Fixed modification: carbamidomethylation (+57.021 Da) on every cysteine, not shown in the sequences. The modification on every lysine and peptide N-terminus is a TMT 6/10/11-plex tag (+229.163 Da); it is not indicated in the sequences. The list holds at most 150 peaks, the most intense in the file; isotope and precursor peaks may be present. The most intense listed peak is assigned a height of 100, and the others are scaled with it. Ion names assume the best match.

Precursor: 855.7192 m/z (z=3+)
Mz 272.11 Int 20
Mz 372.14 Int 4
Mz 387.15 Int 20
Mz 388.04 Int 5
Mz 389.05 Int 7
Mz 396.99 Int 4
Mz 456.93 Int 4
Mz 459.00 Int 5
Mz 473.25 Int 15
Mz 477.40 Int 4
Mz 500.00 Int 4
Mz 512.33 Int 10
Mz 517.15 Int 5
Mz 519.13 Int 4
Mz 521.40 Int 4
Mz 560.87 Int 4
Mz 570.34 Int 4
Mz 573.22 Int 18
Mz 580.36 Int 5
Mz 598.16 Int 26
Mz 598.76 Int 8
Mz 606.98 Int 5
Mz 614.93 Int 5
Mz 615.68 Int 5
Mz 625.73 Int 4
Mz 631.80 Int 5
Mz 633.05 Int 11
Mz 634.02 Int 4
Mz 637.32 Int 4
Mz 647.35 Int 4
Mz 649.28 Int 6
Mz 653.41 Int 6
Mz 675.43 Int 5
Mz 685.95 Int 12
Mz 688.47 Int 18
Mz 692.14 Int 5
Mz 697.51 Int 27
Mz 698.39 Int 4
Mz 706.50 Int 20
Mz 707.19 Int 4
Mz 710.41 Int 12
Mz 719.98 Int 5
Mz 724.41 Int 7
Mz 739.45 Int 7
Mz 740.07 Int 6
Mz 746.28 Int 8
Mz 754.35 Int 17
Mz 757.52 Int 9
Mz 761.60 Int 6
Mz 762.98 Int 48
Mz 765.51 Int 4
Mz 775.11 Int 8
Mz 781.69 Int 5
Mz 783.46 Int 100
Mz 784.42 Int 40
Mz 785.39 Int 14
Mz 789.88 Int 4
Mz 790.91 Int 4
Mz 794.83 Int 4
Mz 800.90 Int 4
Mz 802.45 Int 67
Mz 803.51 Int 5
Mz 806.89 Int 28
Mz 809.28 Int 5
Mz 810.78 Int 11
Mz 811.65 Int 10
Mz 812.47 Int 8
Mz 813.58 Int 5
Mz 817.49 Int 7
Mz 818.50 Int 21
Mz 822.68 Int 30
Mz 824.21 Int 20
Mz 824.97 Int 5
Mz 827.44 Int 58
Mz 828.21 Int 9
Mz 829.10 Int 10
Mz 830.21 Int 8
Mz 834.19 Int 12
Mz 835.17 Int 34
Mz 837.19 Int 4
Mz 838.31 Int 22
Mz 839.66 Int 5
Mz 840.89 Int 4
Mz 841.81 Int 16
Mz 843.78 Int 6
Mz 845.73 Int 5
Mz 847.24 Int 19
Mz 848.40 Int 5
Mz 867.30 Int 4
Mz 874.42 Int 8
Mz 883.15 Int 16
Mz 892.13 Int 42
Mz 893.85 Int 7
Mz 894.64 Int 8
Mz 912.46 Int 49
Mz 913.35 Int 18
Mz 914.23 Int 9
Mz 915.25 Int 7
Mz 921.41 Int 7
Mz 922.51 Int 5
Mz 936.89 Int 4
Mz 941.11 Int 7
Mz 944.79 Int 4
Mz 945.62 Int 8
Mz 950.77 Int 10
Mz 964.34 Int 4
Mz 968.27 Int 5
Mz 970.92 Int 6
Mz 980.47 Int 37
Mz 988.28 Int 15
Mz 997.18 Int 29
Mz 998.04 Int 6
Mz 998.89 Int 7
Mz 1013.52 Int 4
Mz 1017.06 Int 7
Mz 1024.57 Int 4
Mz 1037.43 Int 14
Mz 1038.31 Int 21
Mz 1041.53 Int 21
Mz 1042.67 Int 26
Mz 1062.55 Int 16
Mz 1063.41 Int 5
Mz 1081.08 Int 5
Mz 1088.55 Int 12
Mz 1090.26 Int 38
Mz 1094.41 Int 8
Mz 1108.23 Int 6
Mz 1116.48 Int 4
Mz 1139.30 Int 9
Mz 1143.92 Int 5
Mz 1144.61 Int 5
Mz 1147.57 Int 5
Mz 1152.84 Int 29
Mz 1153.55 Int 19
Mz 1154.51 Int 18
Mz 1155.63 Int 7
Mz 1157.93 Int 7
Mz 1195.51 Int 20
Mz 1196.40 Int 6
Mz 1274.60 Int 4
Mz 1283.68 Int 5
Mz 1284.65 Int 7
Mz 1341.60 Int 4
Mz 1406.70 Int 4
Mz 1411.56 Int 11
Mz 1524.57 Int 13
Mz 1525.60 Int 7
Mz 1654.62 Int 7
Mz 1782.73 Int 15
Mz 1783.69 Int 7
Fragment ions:
- y2 +PR, 272.11
- y3 +D, 387.15
- y5 +GE, 573.22
- y7 +PL, 783.46
- y8 +E, 912.46
- y9 +E, 1041.53
- y11 +EL, 1283.68
- y12++ +S, 685.95
- y15++ +DGT, 822.68
- b3 +GSV, 473.25
- b5 +SD, 675.43
- b8 +CSD, 1037.43
- b9 +G, 1094.41
- b10 +T, 1195.51
- b12 +SE, 1411.56
- b12++, 706.50
- b13 +L, 1524.57
- b13++, 762.98
- b14++ +E, 827.44
- b15 +E, 1782.73
- b15++, 892.13
- b17++ +PL, 997.18
- b19++ +GE, 1090.26
- b20++ +D, 1147.57
- b12-H2O++, 697.51
- b14-H2O++, 818.50
- b15-H2O++, 883.15
- y3 M+1, 388.04
- y7 M+1, 784.42
- y8 M+1, 913.35
- b10 M+1, 1196.40
- b13 M+1, 1525.60
- b15 M+1, 1783.69
Top candidate: GSVSDCSDGTSELEEPLGEDPR
Confidence: almost certain, 99%
Molecular formula: C100[13C]4H166N27[15N]O45S | Backbone bonds with an ion: 14 of 21 | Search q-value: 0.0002 | Protein match: ETS domain-containing transcription factor ERF (ERF, P50548) | Position in protein: 184-205

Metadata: The sample was obtained from Homo sapiens. Recorded for this sample: fraction: 2. Peptides were generated by digestion with trypsin. The instrument was Orbitrap Fusion Lumos, and the fragmentation method was CID. Low-resolution MS/MS; allow 0.5 m/z on fragment masses.